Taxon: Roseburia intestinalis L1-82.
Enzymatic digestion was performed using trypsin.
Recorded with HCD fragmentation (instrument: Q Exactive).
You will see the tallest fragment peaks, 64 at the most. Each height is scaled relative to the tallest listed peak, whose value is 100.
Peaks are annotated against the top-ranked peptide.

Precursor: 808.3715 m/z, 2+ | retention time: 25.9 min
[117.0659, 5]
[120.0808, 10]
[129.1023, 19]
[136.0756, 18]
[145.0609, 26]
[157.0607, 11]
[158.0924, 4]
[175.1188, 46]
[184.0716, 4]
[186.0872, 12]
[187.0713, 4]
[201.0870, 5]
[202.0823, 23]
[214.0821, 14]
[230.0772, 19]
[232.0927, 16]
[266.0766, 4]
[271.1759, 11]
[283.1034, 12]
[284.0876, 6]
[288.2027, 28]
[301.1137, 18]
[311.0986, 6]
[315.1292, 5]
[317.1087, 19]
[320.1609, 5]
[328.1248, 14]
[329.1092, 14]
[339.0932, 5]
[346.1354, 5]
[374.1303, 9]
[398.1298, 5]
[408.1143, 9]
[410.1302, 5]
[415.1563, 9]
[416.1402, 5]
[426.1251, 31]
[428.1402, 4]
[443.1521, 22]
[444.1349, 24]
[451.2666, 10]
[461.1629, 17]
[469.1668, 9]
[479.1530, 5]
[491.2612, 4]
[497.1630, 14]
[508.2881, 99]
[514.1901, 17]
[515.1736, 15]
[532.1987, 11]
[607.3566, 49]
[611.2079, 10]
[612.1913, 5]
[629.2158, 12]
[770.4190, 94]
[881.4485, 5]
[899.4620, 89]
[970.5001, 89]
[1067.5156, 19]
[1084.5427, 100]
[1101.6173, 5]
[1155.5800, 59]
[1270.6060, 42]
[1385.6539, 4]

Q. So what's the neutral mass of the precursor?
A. The neutral mass is 1614.728 Da, from (m/z − 1.00728) × 2.

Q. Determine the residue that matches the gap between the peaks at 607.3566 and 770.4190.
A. The peaks are 163.0624 apart, matching tyrosine (Y) with residue mass 163.0633.

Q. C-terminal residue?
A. Arginine, symbol R.

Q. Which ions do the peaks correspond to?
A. 117.0659 is a2 | 136.0756 is Imm-Y | 145.0609 is b2 | 158.0924 is y1-NH3 | 175.1188 is y1 | 184.0716 is int(SN-H2O) | 186.0872 is int(AN) | 187.0713 is int(DA) | 201.0870 is int(AE) | 202.0823 is int(SN) | 214.0821 is b3-H2O | 230.0772 is int(ND) | 232.0927 is b3 | 271.1759 is y2-NH3 | 288.2027 is y2 | 301.1137 is int(NDA) | 315.1292 is int(NAE) | 317.1087 is int(SND) | 320.1609 is int(YVG) | 328.1248 is b4-H2O | 329.1092 is b4-NH3 | 346.1354 is b4 | 374.1303 is int(GSND) | 415.1563 is int(NDAN) | 443.1521 is b5-H2O | 444.1349 is b5-NH3 | 451.2666 is y3 | 461.1629 is b5 | 491.2612 is y4-NH3 | 508.2881 is y4 | 514.1901 is b6-H2O | 515.1736 is b6-NH3 | 532.1987 is b6 | 607.3566 is y5 | 629.2158 is b7-NH3 | 770.4190 is y6 | 881.4485 is y7-H2O | 899.4620 is y7 | 970.5001 is y8 | 1067.5156 is y9-NH3 | 1084.5427 is y9 | 1155.5800 is y10 | 1270.6060 is y11

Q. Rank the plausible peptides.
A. SGSNDANAEYVGYLR
Confidence: 99%

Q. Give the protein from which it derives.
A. M18 family aminopeptidase (ROSINTL182_05102, C7G5E4), residues 385 to 399; number of other genes with the same peptide: 1.

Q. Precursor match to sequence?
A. From the calculated m/z, 808.3710, an error of +0.6 ppm follows.